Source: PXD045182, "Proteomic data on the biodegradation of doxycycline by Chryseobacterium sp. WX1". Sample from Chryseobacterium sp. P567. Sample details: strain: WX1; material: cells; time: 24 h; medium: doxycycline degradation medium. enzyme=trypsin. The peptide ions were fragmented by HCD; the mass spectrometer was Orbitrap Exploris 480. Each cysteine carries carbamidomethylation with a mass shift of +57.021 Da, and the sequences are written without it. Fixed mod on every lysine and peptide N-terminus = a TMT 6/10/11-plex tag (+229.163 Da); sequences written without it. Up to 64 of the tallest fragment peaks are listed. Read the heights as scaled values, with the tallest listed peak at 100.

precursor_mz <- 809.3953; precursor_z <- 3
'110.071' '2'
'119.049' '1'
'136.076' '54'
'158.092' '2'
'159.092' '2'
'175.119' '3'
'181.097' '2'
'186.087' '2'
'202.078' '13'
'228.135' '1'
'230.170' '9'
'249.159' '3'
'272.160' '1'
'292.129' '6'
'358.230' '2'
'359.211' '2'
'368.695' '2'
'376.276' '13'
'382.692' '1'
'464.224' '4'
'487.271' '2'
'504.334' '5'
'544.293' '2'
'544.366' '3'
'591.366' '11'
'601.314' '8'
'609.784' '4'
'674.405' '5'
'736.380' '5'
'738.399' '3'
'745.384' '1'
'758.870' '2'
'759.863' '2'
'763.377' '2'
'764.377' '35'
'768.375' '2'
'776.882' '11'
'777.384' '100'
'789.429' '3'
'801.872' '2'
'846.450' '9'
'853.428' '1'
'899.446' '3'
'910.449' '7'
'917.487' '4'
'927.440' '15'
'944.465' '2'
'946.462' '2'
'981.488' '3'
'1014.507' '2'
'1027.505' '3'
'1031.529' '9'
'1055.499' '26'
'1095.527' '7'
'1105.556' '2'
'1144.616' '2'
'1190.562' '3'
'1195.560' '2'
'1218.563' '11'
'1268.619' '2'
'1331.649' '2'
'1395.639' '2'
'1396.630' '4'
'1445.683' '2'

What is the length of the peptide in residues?
The peptide is 17 residues long.

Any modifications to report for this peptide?
Yes. On the peptide: oxidation on M14.

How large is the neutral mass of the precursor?
From (m/z − 1.00728) × 3 we get 2425.164 Da.

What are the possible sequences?
- QEGGYYQYINAGDM(+15.99)SQK (0.99)

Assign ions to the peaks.
136.076 Imm-Y
158.092 internal-NA-CO
186.087 internal-NA
228.135 internal-IN
230.170 tag ion
292.129 internal-YQ
358.230 b1
376.276 y1
487.271 b2
504.334 y2
544.293 b3
591.366 y3
601.314 b4
674.405 y4-CH4SO
736.380 a5
738.399 y4
764.377 b5
789.429 y5-CH4SO
846.450 y6-CH4SO
853.428 y5
899.446 a6
910.449 y6
917.487 y7-CH4SO
927.440 b6
981.488 y7
1027.505 a7
1031.529 y8-CH4SO
1055.499 b7
1095.527 y8
1144.616 y9-CH4SO
1190.562 a8
1218.563 b8
1331.649 b9
1445.683 b10

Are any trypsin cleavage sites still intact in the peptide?
There are none.